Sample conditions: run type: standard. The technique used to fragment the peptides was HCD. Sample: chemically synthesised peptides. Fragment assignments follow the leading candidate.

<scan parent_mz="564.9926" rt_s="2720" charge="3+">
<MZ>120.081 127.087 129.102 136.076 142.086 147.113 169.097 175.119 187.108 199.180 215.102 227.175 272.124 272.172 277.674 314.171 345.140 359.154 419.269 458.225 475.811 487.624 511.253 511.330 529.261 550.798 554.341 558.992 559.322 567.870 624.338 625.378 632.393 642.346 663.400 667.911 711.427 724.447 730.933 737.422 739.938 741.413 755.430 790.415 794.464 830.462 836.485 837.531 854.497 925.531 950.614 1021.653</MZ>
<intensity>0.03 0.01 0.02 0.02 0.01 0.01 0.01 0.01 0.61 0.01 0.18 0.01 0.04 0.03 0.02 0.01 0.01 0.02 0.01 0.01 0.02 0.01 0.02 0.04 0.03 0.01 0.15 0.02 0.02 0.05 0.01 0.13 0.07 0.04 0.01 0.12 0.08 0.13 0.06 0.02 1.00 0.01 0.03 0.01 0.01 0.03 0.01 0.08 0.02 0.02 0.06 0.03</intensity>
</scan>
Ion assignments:
| m/z | ion |
|---|---|
| 169.097 | int. AP |
| 175.119 | y1 |
| 187.108 | a2 |
| 199.180 | int. LL-28 |
| 215.102 | b2 |
| 227.175 | int. LL |
| 272.124 | b3 |
| 272.172 | y2 |
| 277.674 | y5^2+ |
| 314.171 | int. AEL |
| 345.140 | int. GSAE |
| 359.154 | b4 |
| 419.269 | y8^2+ |
| 475.811 | y9^2+ |
| 511.330 | y10^2+ |
| 554.341 | y5 |
| 558.992 | precursor-18^3+ |
| 559.322 | precursor-17^3+ |
| 567.870 | y11^2+ |
| 625.378 | y6 |
| 632.393 | y12^2+ |
| 667.911 | y13^2+ |
| 711.427 | y14^2+ |
| 724.447 | y7 |
| 730.933 | y15-18^2+ |
| 739.938 | y15^2+ |
| 837.531 | y8 |
| 950.614 | y9 |
| 1021.653 | y10 |
Potential peptides:
1) DVGSAELALLVAPGKPR, 99%
Elemental formula: C75H129N21O23; Precursor neutral mass: 1691.956 Da